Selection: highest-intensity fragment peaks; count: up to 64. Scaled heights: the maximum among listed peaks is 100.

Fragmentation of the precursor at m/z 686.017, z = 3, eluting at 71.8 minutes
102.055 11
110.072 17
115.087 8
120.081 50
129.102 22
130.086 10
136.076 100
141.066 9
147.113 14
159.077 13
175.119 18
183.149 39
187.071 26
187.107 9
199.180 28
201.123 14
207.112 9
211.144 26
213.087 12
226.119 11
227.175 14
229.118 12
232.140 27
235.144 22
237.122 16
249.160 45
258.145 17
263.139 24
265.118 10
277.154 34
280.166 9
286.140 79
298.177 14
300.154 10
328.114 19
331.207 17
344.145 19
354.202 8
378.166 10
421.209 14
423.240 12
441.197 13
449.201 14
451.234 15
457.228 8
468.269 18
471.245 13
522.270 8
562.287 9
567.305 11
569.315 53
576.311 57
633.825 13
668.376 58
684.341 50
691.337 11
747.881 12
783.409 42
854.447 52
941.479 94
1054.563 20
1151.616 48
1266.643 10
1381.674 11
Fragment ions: 175.119: y1 | 232.140: y2 | 331.207: y3 | 468.269: y4 | 569.315: y5 | 684.341: y6 | 783.409: y7 | 854.447: y8 | 941.479: y9 | 471.245: y9++ | 1054.563: y10 | 1151.616: y11 | 576.311: y11++ | 1266.643: y12 | 633.825: y12++ | 1381.674: y13 | 691.337: y13++ | 747.881: y14++ | 187.071: b2 | 286.140: b3 | 449.201: b4 | 562.287: b5 | 567.305: y11-H2O++ | 159.077: a2 | 258.145: a3 | 421.209: a4 | 183.149: int(PL-CO) | 199.180: int(LL-CO) | 201.123: int(LS) | 211.144: int(PL) | 213.087: int(DP) | 227.175: int(LL) | 229.118: int(LD) | 235.144: int(VY-CO) | 249.160: int(YL-CO) | 263.139: int(VY) | 277.154: int(YL) | 280.166: int(PLS-H2O) | 298.177: int(PLS) | 328.114: int(DDP) | 344.145: int(LDD) | 378.166: int(DVY) | 441.197: int(LDDP) | 457.228: int(LLDD) | 110.072: imm. H | 136.076: imm. Y
Leading candidate: ADVYLLDDPLSAVDTHVGR (0.99)
Mods: none
Calculated mass: 2055.0273 Da
Matched intensity: 81%
Backbone bonds with an ion: 17 of 18
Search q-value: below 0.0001
Measured neutral mass: 2055.029 Da
Residues the ladder does not order: A1-D2

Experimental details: Material from Drosophila melanogaster was analysed. Proteins were digested with trypsin. Instrument and fragmentation method: Q Exactive, HCD.